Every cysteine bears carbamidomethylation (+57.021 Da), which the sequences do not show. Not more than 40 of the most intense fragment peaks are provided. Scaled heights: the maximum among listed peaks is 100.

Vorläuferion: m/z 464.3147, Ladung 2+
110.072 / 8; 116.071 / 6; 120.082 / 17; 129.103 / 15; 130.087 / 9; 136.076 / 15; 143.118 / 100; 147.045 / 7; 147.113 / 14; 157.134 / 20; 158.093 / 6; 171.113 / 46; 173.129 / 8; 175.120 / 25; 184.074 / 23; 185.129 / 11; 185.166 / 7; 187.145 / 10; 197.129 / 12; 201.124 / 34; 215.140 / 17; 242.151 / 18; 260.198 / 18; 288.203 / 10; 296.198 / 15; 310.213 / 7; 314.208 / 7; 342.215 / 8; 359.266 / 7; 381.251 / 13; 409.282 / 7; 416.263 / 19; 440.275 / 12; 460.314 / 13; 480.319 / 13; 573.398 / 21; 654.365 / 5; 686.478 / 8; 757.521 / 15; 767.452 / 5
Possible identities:
  GLAILTVIK - 99%
Modifications: none | Molecular formula: C44H82N10O11 | Explained intensity: 66% | Bond coverage: 7 of 8 | Source protein: DUF500 and SH3 domain-containing protein (NCU03888, Q7RZD9) | Protein positions: 48-56 | Organism: Neurospora crassa | Precursor neutral mass: 926.615 Da | Stretches of unproven order: G1-L2
Explained peaks: a2 = 143.118 | b2 = 171.113 | internal TV = 201.124 | y5 = 573.398 | internal LA-CO = 157.134 | b3 = 242.151 | y2 = 260.198 | internal LT = 215.140 | y7 = 757.521 | y1-H2O = 129.103 | internal LTV-H2O = 296.198 | y1 = 147.113 | y4 = 460.314 | internal LT-H2O = 197.129 | internal LA = 185.129 | internal LT-CO = 187.145 | y1-NH3 = 130.087 | internal TV-CO = 173.129 | y6 = 686.478 | internal LTV = 314.208 | y3 = 359.266

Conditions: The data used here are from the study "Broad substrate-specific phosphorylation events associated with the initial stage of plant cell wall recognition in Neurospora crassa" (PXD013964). The biological source of the sample is Neurospora crassa. Sample conditions: strain: FGSC 2489; genotype: wild type; medium: Vogel's salts, pre-grown on 2% sucrose; treatment: D-xylose; dose: 2 mM; time: 2 minute. Protease for the digest: trypsin. Instrument of acquisition: Q Exactive.